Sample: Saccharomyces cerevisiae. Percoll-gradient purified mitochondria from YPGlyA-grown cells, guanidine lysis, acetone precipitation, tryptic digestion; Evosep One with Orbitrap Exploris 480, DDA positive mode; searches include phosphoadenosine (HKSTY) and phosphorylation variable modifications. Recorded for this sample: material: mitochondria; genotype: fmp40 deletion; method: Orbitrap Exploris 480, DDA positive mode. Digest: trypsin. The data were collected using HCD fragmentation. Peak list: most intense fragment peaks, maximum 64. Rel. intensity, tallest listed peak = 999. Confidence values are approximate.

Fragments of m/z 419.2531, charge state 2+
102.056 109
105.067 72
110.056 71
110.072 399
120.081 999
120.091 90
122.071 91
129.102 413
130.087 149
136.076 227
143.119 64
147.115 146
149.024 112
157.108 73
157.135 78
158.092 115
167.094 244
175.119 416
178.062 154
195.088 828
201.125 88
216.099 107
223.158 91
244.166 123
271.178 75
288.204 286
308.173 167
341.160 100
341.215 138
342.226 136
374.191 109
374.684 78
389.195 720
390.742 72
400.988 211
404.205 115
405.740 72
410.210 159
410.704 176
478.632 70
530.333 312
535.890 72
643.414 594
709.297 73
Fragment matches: y1 +R = 175.119, y2 +I = 288.204, y4 +IE = 530.333, y5 +I = 643.414, y6++ +H = 390.742, b2 +GH = 195.088, b3 +I = 308.173, y1-H2O = 157.108, y1-NH3 = 158.092, y2-NH3 = 271.178, a2 = 167.094, imm. E = 102.056, imm. H = 110.072
Sequence: GHIIEIR (confidence 99%)
PTMs: none
Molecular formula: C37H64N12O10
Theoretical neutral mass: 836.4868 Da
Explained intensity: 41%
Bonds covered: 5 of 6
Source protein: Cytochrome c mitochondrial import factor CYC2 (CYC2, P38909)
Position in protein: 169-175
Neutral mass: 836.492 Da
Order not shown by the fragments: I4-E5